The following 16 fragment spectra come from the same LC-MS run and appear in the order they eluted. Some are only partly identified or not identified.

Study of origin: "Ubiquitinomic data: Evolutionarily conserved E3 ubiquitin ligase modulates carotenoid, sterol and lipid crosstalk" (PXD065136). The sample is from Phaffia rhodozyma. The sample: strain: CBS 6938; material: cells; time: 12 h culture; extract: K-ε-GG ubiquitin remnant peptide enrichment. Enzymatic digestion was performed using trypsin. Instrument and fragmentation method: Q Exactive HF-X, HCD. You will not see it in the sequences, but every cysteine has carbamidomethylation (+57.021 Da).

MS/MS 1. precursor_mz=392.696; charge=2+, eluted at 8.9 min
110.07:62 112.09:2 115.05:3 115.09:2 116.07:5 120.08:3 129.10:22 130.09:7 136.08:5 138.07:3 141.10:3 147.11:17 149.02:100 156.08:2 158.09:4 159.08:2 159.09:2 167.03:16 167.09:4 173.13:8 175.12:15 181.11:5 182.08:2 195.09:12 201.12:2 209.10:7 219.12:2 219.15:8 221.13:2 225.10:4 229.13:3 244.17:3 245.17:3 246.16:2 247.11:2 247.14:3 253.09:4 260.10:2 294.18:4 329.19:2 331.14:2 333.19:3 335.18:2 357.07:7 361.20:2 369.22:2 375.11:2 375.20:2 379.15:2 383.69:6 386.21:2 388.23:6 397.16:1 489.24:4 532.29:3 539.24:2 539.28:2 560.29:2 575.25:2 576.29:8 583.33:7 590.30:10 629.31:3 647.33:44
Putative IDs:
1) HASAGWR: good
Peak assignments:
110.07 imm H
112.09 imm R-NH3
158.09 y1-NH3
159.09 imm W
175.12 y1
181.11 a2
209.10 b2
361.20 y2
383.69 parent-H2O++
576.29 y5
629.31 y6-H2O
647.33 y6

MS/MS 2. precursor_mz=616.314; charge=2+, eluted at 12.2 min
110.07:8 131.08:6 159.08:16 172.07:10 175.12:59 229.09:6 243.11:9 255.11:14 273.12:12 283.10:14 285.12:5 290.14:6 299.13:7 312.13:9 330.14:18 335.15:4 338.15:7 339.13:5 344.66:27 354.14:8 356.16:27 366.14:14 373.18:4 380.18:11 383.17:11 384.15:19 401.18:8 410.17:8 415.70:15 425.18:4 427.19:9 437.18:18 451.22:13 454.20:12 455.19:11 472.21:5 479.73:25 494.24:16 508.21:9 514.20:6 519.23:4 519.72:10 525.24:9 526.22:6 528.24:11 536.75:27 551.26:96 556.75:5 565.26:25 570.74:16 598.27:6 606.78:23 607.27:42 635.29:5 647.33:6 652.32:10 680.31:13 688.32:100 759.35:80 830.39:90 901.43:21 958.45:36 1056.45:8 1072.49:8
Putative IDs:
1) AAAEK(+114.04)QAICR: fair
Peak assignments:
175.12 y1
335.15 y2
647.33 y5

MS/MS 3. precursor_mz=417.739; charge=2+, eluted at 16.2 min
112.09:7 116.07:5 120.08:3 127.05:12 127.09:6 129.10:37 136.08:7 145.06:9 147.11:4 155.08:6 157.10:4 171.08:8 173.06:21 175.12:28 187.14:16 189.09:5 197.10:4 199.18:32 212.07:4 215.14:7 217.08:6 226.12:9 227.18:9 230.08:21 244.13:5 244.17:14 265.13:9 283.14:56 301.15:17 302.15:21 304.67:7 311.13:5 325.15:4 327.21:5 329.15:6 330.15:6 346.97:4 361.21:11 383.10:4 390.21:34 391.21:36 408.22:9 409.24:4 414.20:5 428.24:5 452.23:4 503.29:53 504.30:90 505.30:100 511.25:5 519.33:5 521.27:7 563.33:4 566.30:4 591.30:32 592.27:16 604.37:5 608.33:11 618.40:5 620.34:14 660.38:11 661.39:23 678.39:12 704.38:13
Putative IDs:
1) TLVTSASR: good
Peak assignments:
112.09 imm R-NH3
175.12 y1
187.14 a2
215.14 b2
521.27 y5
620.34 y6

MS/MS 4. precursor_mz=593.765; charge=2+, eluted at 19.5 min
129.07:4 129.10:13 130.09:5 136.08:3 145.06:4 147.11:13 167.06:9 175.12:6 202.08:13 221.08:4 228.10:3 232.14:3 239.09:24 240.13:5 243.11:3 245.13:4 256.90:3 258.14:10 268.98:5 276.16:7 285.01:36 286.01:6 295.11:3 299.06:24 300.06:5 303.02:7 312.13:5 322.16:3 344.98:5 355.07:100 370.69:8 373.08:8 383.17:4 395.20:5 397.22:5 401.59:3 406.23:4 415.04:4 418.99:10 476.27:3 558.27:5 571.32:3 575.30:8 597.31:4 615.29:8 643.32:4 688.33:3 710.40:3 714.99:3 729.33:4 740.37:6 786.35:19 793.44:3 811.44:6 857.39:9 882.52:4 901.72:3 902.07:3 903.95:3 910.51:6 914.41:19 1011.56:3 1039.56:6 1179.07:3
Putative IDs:
1) SGGAGAGNGYYGR: firm
Peak assignments:
136.08 imm Y
145.06 b2
175.12 y1
202.08 b3
232.14 y2
243.11 internal AGN
312.13 b5-H2O
383.17 b6-H2O
395.20 y3
558.27 y4
615.29 y5
729.33 y6
786.35 y7
857.39 y8
914.41 y9

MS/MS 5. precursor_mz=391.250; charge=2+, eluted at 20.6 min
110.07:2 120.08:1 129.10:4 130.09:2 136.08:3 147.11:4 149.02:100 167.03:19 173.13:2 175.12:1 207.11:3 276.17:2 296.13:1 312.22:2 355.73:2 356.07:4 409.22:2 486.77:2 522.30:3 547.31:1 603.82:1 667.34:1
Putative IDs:
1) ASHLLIK: good
Peak assignments:
110.07 imm H
129.10 y1-H2O
130.09 y1-NH3
147.11 y1
296.13 b3
312.22 y5++
355.73 y6++
409.22 b4
522.30 b5

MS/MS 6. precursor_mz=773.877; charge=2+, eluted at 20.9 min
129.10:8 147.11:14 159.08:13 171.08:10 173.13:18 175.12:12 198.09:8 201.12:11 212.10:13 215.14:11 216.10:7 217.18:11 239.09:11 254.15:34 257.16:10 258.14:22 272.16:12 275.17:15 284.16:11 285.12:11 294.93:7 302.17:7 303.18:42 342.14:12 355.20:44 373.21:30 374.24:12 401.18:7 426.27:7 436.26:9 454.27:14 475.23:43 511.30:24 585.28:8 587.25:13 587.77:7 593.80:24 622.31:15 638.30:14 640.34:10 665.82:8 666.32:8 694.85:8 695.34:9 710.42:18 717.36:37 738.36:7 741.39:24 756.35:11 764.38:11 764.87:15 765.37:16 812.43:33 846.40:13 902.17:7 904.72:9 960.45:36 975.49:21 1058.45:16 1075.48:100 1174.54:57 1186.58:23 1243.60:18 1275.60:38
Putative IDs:
1) ASLTVDNEK(+114.04)GDGAR: firm
Peak assignments:
159.08 b2
173.13 internal SL-CO
175.12 y1
201.12 internal SL
215.14 internal LT
254.15 b3-H2O
272.16 b3
284.16 internal SLT-H2O
302.17 internal SLT
303.18 y3
355.20 b4-H2O
373.21 b4
401.18 y4-NH3
454.27 b5-H2O
475.23 y5
587.77 y10++
638.30 y11++
694.85 y12++
717.36 y6
738.36 y13++
764.87 parent-H2O++
765.37 parent-H2O++ iso1
846.40 y7
960.45 y8
1058.45 y9-NH3
1075.48 y9
1174.54 y10
1275.60 y11

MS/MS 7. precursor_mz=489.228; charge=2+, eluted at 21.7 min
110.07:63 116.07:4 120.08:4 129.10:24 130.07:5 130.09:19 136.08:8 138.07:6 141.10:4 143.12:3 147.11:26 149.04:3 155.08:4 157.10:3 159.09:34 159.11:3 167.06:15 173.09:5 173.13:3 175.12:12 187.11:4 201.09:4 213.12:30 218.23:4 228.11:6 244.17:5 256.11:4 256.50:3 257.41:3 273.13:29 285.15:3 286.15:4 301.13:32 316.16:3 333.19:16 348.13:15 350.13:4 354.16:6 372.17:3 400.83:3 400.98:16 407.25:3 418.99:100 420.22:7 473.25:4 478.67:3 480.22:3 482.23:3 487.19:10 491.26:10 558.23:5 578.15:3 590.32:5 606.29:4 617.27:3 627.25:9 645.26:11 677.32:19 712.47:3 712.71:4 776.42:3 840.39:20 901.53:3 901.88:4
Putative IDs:
1) HYADASWK: firm
Peak assignments:
110.07 imm H
129.10 y1-H2O
130.09 y1-NH3
136.08 imm Y
147.11 y1
159.09 imm W
273.13 a2
301.13 b2
316.16 y2-NH3
333.19 y2
350.13 internal YAD
354.16 b3-H2O
372.17 b3
420.22 y3
473.25 y4-H2O
480.22 parent-H2O++
487.19 b4
491.26 y4
558.23 b5
606.29 y5
617.27 a6
627.25 b6-H2O
645.26 b6
677.32 y6
840.39 y7

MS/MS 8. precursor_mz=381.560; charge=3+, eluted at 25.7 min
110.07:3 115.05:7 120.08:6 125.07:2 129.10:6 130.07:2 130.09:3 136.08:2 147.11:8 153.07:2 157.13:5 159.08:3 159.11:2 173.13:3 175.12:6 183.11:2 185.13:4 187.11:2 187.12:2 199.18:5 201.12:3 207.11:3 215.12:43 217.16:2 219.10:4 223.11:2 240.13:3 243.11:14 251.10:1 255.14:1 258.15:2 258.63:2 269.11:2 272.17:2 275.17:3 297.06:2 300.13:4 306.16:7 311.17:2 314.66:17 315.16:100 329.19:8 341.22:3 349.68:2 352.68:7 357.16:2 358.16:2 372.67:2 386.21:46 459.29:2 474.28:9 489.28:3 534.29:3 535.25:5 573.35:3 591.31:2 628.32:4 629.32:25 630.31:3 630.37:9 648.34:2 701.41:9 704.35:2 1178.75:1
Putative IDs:
1) LAASVAGVGK(+114.04)R: good
Peak assignments:
157.13 a2
175.12 y1
185.13 b2
474.28 y3
573.35 y4
630.37 y5
701.41 y6

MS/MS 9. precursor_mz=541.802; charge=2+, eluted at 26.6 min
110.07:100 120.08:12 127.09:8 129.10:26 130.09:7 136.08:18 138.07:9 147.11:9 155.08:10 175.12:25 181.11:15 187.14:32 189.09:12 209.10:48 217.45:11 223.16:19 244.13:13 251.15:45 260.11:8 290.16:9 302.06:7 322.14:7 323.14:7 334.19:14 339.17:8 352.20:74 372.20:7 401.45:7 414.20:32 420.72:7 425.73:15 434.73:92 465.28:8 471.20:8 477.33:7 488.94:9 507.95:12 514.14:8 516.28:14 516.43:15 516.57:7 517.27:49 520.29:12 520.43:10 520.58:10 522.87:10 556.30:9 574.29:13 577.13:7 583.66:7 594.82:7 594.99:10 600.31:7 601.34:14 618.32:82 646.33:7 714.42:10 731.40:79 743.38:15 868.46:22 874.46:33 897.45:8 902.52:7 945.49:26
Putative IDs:
1) TLHLTPTGSR: firm
Peak assignments:
110.07 imm H
175.12 y1
187.14 a2
223.16 internal LH-CO
251.15 internal LH
334.19 b3-H2O
352.20 b3
425.73 y8-H2O++
434.73 y8++
465.28 b4
517.27 y5
600.31 y6-H2O
618.32 y6
731.40 y7
868.46 y8

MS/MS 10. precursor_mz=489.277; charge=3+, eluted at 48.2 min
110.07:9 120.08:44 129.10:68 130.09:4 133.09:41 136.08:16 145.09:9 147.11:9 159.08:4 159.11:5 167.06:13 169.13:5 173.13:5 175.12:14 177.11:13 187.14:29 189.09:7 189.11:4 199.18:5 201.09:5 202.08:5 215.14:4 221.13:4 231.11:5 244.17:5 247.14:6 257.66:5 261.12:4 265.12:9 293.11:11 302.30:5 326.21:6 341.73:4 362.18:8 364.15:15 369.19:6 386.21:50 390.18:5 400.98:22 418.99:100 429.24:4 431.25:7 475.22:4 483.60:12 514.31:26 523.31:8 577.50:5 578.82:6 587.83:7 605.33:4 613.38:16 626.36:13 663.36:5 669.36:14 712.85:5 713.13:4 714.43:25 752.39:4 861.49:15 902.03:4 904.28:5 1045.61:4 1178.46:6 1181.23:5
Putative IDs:
1) KYEALFTVKPNR: firm
Peak assignments:
120.08 imm F
136.08 imm Y
145.09 y2++
175.12 y1
257.66 y4++
364.15 internal YEA
369.19 y3-NH3
386.21 y3
431.25 y7++
475.22 b4-NH3
483.60 parent-NH3+++
514.31 y4
523.31 y9++
578.82 y10-H2O++
587.83 y10++
605.33 b5
613.38 y5
669.36 y11++
714.43 y6
752.39 b6
861.49 y7
1045.61 y9

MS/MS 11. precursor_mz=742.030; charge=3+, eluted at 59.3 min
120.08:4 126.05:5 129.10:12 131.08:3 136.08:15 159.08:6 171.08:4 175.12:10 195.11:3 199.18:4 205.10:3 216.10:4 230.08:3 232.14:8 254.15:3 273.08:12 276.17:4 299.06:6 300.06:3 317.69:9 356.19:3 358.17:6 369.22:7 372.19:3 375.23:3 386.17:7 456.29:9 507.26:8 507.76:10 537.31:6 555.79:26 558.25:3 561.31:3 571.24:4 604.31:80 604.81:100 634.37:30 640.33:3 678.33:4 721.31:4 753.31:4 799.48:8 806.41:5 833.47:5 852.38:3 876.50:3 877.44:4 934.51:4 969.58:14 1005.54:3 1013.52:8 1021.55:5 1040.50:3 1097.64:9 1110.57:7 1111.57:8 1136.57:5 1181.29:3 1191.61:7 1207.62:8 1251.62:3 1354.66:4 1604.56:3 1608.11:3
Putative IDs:
1) QSAYSYAVYGEEK(+114.04)PPAPPR: firm
Peak assignments:
136.08 imm Y
175.12 y1
216.10 b2
317.69 y6++
369.22 y3
537.31 y5
634.37 y6
753.31 b7-H2O
852.38 b8-H2O
876.50 y7
1005.54 y8
1191.61 y10
1354.66 y11

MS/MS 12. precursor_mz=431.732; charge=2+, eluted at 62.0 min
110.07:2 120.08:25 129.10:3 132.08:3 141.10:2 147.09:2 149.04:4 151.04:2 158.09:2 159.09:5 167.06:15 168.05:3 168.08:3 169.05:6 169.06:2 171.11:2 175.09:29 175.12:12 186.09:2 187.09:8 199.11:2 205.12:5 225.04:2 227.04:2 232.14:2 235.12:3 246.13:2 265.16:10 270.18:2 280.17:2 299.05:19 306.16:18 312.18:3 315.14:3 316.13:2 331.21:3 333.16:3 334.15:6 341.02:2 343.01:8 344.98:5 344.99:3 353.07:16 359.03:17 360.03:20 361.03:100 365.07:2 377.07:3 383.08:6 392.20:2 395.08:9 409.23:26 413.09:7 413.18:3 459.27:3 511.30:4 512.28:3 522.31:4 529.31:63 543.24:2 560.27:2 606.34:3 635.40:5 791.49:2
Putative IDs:
1) FWPTVGR: good
Peak assignments:
120.08 imm F
158.09 y1-NH3
159.09 imm W
175.12 y1
232.14 y2
265.16 y5++
306.16 a2
331.21 y3
334.15 b2
511.30 y5-H2O
512.28 y5-NH3
529.31 y5

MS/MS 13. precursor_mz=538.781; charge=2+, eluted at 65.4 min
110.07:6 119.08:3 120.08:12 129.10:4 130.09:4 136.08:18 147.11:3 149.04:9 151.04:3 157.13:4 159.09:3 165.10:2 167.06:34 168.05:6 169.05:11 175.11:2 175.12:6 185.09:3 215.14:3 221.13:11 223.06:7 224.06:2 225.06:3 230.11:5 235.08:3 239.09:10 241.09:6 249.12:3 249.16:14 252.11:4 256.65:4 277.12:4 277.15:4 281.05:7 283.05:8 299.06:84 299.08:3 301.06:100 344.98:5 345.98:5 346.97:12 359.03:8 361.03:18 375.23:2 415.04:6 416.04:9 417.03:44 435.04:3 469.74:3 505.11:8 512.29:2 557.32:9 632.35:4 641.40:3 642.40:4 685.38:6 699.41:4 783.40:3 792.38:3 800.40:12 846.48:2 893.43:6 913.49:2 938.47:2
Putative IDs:
1) YLDQPWVR: good
Peak assignments:
136.08 imm Y
159.09 imm W
175.12 y1
249.16 a2
277.15 b2
557.32 y4
685.38 y5
800.40 y6
913.49 y7

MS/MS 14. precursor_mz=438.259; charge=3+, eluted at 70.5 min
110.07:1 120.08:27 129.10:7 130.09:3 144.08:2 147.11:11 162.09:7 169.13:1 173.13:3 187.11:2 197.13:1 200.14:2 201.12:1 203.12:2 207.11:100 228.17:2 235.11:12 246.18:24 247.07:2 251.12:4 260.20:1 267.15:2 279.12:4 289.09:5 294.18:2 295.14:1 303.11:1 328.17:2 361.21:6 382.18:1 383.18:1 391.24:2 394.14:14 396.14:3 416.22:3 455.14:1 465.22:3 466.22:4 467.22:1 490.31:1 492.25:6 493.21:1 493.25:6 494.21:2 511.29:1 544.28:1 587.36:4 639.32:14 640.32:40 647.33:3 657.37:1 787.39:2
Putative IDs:
1) AEK(+114.04)IGLPVMIK: good
Peak assignments:
129.10 y1-H2O
130.09 y1-NH3
147.11 y1
260.20 y2
294.18 y5++
391.24 y3
490.31 y4
587.36 y5

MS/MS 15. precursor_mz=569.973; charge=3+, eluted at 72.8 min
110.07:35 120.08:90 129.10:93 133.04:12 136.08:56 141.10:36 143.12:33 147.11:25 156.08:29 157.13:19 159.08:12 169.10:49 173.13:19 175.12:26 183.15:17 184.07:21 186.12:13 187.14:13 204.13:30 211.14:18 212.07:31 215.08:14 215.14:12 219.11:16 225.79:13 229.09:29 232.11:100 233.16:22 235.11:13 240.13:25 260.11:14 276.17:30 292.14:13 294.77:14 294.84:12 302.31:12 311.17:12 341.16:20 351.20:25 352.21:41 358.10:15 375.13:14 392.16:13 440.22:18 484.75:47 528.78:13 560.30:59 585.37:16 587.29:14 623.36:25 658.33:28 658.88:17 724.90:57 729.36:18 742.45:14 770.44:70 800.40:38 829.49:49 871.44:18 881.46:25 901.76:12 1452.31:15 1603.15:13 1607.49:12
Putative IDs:
1) NNYASLFKPLPSAGTK: good
Peak assignments:
120.08 imm F
129.10 y1-H2O
136.08 imm Y
147.11 y1
212.07 b2-NH3
229.09 b2
375.13 b3-NH3
392.16 b3
560.30 y6
623.36 y12++
658.33 b12-NH3++
658.88 y13++
770.44 y8

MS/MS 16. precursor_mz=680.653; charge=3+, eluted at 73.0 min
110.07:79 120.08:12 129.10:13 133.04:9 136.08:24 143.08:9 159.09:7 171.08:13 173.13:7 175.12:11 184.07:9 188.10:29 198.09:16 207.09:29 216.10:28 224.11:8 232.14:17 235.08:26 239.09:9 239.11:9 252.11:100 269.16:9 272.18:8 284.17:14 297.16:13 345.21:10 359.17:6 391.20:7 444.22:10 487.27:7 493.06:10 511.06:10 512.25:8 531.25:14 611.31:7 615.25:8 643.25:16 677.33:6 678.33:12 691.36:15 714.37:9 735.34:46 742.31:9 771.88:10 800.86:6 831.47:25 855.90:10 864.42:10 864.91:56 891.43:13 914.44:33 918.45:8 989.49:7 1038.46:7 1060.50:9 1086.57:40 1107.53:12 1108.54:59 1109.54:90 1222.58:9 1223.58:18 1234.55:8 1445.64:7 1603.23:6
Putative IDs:
1) FAGHTIAGYACGVGFSPDGR: good
Peak assignments:
110.07 imm H
120.08 imm F
133.04 imm C(cam)
136.08 imm Y
175.12 y1
232.14 y2
359.17 y7-H2O++
391.20 internal VGFS
444.22 y4
531.25 y5
678.33 y6
735.34 y7
891.43 y9
918.45 b9
989.49 b10